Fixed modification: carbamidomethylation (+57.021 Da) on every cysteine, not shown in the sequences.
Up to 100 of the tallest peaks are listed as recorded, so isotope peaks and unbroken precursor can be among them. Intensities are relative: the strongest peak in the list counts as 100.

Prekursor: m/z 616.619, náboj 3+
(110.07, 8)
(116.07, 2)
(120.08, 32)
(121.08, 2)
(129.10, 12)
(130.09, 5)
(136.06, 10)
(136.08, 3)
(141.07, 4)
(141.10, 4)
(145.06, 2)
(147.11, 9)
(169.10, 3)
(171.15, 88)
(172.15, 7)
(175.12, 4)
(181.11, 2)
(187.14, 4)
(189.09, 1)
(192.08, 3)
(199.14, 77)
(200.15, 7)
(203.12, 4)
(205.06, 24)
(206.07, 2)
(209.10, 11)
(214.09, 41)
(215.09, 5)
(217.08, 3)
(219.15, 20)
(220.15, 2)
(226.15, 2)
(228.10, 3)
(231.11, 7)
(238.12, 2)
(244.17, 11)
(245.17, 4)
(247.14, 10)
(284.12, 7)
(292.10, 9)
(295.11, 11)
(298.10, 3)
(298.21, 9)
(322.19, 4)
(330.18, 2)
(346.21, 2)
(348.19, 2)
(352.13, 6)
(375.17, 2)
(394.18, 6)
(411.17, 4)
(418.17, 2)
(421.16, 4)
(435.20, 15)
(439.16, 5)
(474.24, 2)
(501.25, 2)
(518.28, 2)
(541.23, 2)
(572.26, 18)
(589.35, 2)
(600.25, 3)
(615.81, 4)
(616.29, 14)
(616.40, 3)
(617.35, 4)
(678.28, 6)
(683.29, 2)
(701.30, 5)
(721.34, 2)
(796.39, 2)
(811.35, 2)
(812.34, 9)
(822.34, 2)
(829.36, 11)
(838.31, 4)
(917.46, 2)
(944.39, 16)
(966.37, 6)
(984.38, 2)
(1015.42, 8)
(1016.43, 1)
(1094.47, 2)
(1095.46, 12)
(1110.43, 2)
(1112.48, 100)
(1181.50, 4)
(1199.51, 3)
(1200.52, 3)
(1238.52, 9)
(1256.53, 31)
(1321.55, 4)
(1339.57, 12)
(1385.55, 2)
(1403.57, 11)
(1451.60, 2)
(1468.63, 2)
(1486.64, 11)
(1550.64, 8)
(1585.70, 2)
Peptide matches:
1. VVVFM(+15.99)GSPADQEHCQK - 0.99
Calculated mass: 1846.8342 Da; Bonds covered: 13 of 15; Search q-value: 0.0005; Observed mass: 1846.835 Da
Annotated peaks: 147.11 [y1], 435.20 [y3], 572.26 [y4], 701.30 [y5], 829.36 [y6], 944.39 [y7], 1015.42 [y8], 1112.48 [y9], 1199.51 [y10], 600.25 [y10(2+)], 1256.53 [y11], 1403.57 [y12], 1550.64 [y13], 199.14 [b2], 298.21 [b3], 129.10 [y1-H2O], 130.09 [y1-NH3], 418.17 [y3-NH3], 683.29 [y5-H2O], 811.35 [y6-H2O], 812.34 [y6-NH3], 1094.47 [y9-H2O], 1095.46 [y9-NH3], 1181.50 [y10-H2O], 1238.52 [y11-H2O], 1339.57 [y12-CH4SO], 1385.55 [y12-H2O], 1486.64 [y13-CH4SO], 1585.70 [y14-CH4SO], 171.15 [a2], 141.10 [int(PA-CO)], 145.06 [int(GS)], 169.10 [int(PA)], 205.06 [int(M(+15.99)G)], 219.15 [int(VF-CO)], 247.14 [int(VF)], 284.12 [int(PAD)], 292.10 [int(M(+15.99)GS)], 295.11 [int(FM(+15.99))], 298.10 [int(HC)], 346.21 [int(VVF)], 352.13 [int(FM(+15.99)G)], 439.16 [int(FM(+15.99)GS)], 541.23 [int(PADQE)], 678.28 [int(PADQEH)], 110.07 [H immonium], 120.08 [F immonium], 121.08 [F immonium 13C], 172.15 [a2 13C], 200.15 [b2 13C], 206.07 [int(M(+15.99)G) 13C], 220.15 [int(VF-CO) 13C], 1200.52 [y10 13C]

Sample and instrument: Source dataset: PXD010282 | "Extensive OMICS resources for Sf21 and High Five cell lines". The study's record names Spodoptera frugiperda and Trichoplusia ni. Recorded for this sample: strain: Sf21; material: cells; extract: tryptic peptides, high pH reversed-phase prefractionated; method: MaxQuant Andromeda peak list, HCD FTMS. Digested with trypsin. Note that fragments of known charge are reported as if singly charged.